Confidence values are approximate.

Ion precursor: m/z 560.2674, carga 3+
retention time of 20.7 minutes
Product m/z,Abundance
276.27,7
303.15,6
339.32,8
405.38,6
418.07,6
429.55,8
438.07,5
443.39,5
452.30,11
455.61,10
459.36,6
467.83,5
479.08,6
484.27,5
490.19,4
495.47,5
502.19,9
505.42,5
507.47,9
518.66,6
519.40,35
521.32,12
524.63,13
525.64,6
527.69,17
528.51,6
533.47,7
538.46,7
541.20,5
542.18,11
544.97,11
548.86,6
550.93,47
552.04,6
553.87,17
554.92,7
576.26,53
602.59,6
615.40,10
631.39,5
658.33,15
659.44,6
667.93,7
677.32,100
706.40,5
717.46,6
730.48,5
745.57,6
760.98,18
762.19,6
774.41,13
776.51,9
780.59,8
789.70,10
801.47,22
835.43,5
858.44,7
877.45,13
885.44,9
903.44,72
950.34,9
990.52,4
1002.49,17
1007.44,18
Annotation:
| m/z | ion |
|---|---|
| 276.27 | y2 +TR |
| 405.38 | y3 +E |
| 519.40 | y4 +N |
| 576.26 | y5 +G |
| 677.32 | y6 +T |
| 776.51 | y7 +V |
| 667.93 | y12^2+ |
| 717.46 | y13^2+ +V |
| 760.98 | y14^2+ +S |
| 789.70 | y15^2+ +G |
| 774.41 | b8 |
| 903.44 | b9 +E |
| 452.30 | b9^2+ |
| 1002.49 | b10 +V |
| 780.59 | y15-H2O^2+ |
| 885.44 | b9-H2O |
| 631.39 | a7 |
Rank 1: TGSVKEGDEVTGNETR (firm, 99%)
Calculated monoisotopic mass: 1677.7806 Da | Mass error: -0.1 ppm | Cleavages seen: 11 of 15 | Measured neutral mass: 1677.780 Da | Order not shown by the fragments: K5-D8, T15-R16

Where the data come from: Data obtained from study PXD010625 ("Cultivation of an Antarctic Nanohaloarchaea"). Sample details: run type: fraction series; organism: Candidatus Nanohaloarchaeum antarcticus with Halorubrum lacusprofundi (enrichment co-culture); material: cells (whole cell protein extract); extract: SDS-PAGE gel slice, in-gel trypsin digest; fraction: gel slice below 52 kDa. The protease used was trypsin. The peptides were measured on Orbitrap Fusion Lumos. Fragments were measured at unit resolution, so match them within 0.5 m/z.